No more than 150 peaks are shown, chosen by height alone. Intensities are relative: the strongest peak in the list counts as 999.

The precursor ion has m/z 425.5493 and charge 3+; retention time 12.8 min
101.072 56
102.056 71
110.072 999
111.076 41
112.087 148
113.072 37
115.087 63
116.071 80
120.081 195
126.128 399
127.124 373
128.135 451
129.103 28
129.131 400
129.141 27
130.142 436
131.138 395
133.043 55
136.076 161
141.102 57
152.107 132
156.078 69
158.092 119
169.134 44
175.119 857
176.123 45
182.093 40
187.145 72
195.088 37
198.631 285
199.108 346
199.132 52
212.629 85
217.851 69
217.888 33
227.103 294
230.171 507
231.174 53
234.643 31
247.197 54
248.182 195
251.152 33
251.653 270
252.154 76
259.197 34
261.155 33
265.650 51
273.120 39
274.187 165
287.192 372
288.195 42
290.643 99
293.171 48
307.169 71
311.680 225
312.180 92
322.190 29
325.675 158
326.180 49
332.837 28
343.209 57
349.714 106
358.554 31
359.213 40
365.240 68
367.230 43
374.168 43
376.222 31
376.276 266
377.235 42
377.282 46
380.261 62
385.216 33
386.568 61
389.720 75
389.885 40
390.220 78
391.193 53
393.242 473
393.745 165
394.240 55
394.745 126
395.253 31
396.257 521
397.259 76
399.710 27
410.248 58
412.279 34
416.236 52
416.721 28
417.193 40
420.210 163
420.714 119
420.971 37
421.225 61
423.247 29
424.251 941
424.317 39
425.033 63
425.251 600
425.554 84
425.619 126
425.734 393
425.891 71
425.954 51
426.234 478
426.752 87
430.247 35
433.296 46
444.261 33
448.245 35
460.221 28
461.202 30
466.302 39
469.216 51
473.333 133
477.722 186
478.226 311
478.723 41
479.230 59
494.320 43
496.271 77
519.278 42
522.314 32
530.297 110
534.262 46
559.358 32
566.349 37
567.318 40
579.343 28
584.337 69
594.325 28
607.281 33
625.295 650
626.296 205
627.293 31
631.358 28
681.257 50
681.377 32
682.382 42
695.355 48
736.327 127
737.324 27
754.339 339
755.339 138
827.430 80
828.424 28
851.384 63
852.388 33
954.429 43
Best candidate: (+229.16)-GHPEFSTN(+0.98)R
Confidence: 99%
Elemental formula: C52[13C]4H84N15[15N]O18
Theoretical neutral mass: 1273.6254 Da
Precursor error: +0.5 ppm
Share of listed intensity explained: 50%
Species: Rattus norvegicus
Neutral mass: 1273.626 Da
Order not fixed by the main ion series: T7-N8
Explained peaks:
mz,ion
110.072,immonium H
175.119,y1+
625.295,y5+
396.257,a2+
230.171,cleaved tag
128.135,tag reporter
130.142,tag reporter
129.131,tag reporter
126.128,tag reporter
131.138,tag reporter
127.124,tag reporter
287.192,b1+
199.108,internal-PE-CO
754.339,y6+
478.226,y4+
227.103,internal-PE
626.296,y5+ 13C
120.081,immonium F
325.675,b4++
112.087,immonium R-NH3
755.339,y6+ 13C
736.327,y6-H2O+
158.092,y1-NH3+
212.629,b2++
397.259,a2+ 13C
102.056,immonium E
851.384,y7+
479.230,y4+ 13C
231.174,cleaved tag 13C
391.193,y3+
326.180,b4++ 13C
176.123,y1+ 13C
374.168,y3-NH3+
288.195,b1+ 13C
111.076,immonium H 13C
417.193,y7-H2O++
273.120,y2-NH3+
259.197,a1+
852.388,y7+ 13C
261.155,b3++
607.281,y5-H2O+
461.202,y4-NH3+
737.324,y6-H2O+ 13C
129.141,tag reporter

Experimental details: organism=Rattus norvegicus. Experimental condition: material: adenohypophysis; multiplexed conditions: negative control and GnRH (gonadorelin) treated. Proteins were subjected to digestion with trypsin. Mass spectrometer Q Exactive HF, fragmentation HCD.